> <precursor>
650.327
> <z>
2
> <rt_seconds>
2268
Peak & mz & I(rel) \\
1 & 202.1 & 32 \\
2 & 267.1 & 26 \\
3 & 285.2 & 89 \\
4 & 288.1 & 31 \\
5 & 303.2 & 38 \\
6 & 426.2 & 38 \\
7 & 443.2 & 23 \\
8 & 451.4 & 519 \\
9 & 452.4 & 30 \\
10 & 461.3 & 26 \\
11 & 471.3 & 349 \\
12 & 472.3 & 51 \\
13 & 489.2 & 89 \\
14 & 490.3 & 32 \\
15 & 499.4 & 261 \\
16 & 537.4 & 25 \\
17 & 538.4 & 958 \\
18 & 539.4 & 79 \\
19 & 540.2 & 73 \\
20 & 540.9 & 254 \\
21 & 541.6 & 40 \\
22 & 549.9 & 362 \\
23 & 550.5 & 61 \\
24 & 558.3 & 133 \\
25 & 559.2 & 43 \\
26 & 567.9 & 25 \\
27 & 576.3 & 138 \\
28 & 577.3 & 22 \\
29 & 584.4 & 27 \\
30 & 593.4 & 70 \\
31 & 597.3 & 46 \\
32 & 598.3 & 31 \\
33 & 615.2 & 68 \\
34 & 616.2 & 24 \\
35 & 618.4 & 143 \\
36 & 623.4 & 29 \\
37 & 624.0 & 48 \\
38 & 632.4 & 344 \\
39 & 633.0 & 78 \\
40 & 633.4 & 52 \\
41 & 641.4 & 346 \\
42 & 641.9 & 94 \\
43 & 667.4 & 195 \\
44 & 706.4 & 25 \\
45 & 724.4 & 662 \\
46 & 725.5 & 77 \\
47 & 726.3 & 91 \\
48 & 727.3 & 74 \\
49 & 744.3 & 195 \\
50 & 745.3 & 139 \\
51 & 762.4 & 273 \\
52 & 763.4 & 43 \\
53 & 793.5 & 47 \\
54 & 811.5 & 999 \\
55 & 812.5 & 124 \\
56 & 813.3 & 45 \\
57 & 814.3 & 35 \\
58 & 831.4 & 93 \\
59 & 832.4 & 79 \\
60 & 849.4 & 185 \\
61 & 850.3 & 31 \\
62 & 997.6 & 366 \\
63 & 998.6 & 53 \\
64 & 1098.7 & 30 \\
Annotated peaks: 451.4: y1 +K[TMTpro]; 538.4: y2 +S; 667.4: y3 +E; 724.4: y4 +G; 811.5: y5 +S; 997.6: y6 +W; 499.4: y6++; 1098.7: y7 +T; 549.9: y7++; 593.4: y8++ +S; 202.1: b2 +NS; 303.2: b3 +T; 489.2: b4 +W; 576.3: b5 +S; 762.4: b7 +GE; 849.4: b8 +S; 706.4: y4-H2O; 793.5: y5-H2O; 540.9: y7-H2O++; 285.2: b3-H2O; 471.3: b4-H2O; 558.3: b5-H2O; 615.2: b6-H2O; 744.3: b7-H2O; 831.4: b8-H2O; 461.3: a4; 641.4: prec-H2O++; 452.4: y1 13C; 490.3: b4 13C; 539.4: y2 13C; 577.3: b5 13C; 725.5: y4 13C; 763.4: b7 13C; 812.5: y5 13C; 850.3: b8 13C; 998.6: y6 13C
Ranking: {"NSTWSGESK[TMTpro]": 0.99}
Modified residues: a TMTpro tag on K9 | Theoretical neutral mass: 1298.6427 Da | Bond coverage: 8 of 8 | From protein: Nucleolin (NCL, P19338) | Neutral mass: 1298.639 Da | Stretches of unproven order: none

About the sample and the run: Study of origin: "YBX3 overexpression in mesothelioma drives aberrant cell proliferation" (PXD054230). The sample was taken from Homo sapiens. The sample: material: cultured cells; mixed conditions: mesothelioma patient-derived cell lines 7T, 8T, 13T and healthy primary control cells. The proteins had been digested by trypsin. Instrument: Orbitrap Fusion Lumos; fragmentation: CID. Expect fragment mass errors of up to 0.5 m/z.